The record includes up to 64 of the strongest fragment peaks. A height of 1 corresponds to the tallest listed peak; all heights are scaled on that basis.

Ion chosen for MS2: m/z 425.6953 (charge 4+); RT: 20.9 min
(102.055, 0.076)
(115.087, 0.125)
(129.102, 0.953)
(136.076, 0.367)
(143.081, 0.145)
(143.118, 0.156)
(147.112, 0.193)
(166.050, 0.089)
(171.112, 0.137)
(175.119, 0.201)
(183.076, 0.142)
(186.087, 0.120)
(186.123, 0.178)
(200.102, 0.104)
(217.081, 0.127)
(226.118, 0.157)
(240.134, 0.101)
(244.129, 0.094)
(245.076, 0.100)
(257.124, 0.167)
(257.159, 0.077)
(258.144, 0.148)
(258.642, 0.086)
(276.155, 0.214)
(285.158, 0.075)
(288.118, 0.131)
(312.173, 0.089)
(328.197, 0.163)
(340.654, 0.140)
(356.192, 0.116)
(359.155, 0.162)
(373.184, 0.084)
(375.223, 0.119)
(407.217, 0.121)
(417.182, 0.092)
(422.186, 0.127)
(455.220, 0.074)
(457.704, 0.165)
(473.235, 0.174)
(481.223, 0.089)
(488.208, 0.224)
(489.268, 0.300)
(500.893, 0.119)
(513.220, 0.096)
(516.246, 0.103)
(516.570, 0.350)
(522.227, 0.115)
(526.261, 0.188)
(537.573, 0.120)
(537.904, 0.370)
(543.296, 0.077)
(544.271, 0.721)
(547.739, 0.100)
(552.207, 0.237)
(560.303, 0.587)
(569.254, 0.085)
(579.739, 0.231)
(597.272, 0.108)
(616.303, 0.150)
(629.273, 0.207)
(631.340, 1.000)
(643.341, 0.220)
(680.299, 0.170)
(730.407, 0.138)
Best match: AQDKVDEAYKDM(ox)DR 99%
Mods: oxidation on M12
Theoretical neutral mass: 1698.7519 Da
Mass error: +0.1 ppm
Matched intensity: 26%
Protein: Alpha-1,4 glucan phosphorylase (AXG93_4145s1050, A0A176WM91)
Protein positions: 898-911
Protein's organism: Marchantia polymorpha
Neutral mass: 1698.752 Da
Order not fixed by the main ion series: A1-Q2, D3-K4, D11-D13
Peak assignments: imm. E 102.055, imm. Y 136.076, y1 175.119, b2-NH3 183.076, b2 200.102, y5 2+ 340.654, y3-CH4SO 373.184, y6 2+ 422.186, y7 2+ 457.704, y4-CH4SO 488.208, y12 3+ 500.893, y8-H2O 2+ 513.220, y8 2+ 522.227, y9-CH4SO 2+ 547.739, y4 552.207, y9 2+ 579.739, y10-CH4SO 2+ 597.272, y5-CH4SO 616.303, y10 2+ 629.273, y5 680.299

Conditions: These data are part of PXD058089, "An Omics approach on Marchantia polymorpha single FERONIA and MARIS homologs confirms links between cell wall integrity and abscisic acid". Species of origin: Marchantia polymorpha. Conditions of this sample: run type: fraction series; material: thallus with rhizoids; pooled conditions: Tak-1, Tak-2, Mpfer-1, Mpmri-1; extract: strong cation exchange fractionation; fraction: SCX fraction 7. Protease used: trypsin. Acquisition details: instrument Q Exactive Plus, fragmentation HCD.